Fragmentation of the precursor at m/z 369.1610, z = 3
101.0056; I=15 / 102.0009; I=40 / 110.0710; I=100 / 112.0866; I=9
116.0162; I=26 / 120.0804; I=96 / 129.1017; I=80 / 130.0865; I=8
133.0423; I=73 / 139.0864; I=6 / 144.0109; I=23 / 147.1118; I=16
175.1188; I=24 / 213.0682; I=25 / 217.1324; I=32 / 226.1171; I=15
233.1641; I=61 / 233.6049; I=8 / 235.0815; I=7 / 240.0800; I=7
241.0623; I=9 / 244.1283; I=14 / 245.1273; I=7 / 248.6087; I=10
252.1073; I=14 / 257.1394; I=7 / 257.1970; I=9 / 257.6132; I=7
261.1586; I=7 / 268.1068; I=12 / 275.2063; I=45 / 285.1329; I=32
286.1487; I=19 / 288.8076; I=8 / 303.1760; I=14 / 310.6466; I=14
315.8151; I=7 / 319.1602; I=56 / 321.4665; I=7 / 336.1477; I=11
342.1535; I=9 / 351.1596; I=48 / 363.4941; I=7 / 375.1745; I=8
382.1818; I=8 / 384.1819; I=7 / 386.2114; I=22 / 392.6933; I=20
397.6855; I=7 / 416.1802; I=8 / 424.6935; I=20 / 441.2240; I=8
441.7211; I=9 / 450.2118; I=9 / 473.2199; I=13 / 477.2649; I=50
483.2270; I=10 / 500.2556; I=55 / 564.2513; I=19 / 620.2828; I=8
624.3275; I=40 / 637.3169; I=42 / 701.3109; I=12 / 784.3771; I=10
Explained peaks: 175.12 [y1], 303.18 [y2], 450.21 [y3], 564.25 [y4], 701.31 [y5], 351.16 [y5 2+], 424.69 [y6 2+], 473.22 [y7 2+], 315.82 [y7 3+], 286.15 [y2-NH3], 386.21 [y3-CH4SO], 500.26 [y4-CH4SO], 637.32 [y5-CH4SO], 319.16 [y5-CH4SO 2+], 784.38 [y6-CH4SO], 392.69 [y6-CH4SO 2+], 416.18 [y6-NH3 2+], 441.22 [y7-CH4SO 2+], 240.08 [b2-H2O], 133.04 [a1], 110.07 [immonium H], 112.09 [immonium R-NH3], 120.08 [immonium F]
Rank 1: C(+57.02)PFHNM(+15.99)QR, 0.99
Modifications: carbamidomethylation on C1 and oxidation on M6; Chemical formula: C45H68N16O13S2; Precursor mass error: +1.7 ppm; Matched intensity: 48%; Cleavages seen: 7 of 7; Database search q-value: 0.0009; Precursor neutral mass: 1104.461 Da

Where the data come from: The digestion used trypsin. Peptides were fragmented with HCD and the spectra were recorded on Q Exactive.